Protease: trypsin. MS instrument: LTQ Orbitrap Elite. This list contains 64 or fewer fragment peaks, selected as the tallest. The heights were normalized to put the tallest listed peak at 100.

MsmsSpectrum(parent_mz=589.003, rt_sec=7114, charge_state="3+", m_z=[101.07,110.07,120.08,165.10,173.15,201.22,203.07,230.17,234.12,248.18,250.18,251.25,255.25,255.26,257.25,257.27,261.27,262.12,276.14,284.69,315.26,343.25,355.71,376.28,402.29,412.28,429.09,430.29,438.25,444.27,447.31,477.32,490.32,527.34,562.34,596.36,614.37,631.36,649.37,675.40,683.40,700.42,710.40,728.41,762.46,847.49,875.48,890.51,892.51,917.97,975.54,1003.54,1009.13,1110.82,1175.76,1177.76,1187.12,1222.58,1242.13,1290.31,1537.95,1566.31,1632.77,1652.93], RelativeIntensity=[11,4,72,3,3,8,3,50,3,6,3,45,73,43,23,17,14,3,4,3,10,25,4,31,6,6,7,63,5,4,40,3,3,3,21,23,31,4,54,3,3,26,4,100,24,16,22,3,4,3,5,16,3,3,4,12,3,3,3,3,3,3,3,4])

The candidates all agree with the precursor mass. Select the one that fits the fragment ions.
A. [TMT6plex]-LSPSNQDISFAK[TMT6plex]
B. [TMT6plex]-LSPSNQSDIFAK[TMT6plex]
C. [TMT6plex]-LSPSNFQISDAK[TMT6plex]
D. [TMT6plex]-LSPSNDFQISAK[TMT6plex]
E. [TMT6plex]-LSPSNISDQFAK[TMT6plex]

C, sequence [TMT6plex]-LSPSNFQISDAK[TMT6plex].

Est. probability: 0.99
What each peak is: immonium Q = 101.07, immonium F = 120.08, SD internal = 203.07, whole tag = 230.17, NF-CO internal = 234.12, NF internal = 262.12, FQ internal = 276.14, a1 = 315.26, b1 = 343.25, y1 = 376.28, a2 = 402.29, b2-H2O = 412.28, b2 = 430.29, y2 = 447.31, b3 = 527.34, y3 = 562.34, b4-H2O = 596.36, b4 = 614.37, y4-H2O = 631.36, y4 = 649.37, a5 = 700.42, b5-H2O = 710.40, b5 = 728.41, y5 = 762.46, a6 = 847.49, b6 = 875.48, y6 = 890.51, a7 = 975.54, b7 = 1003.54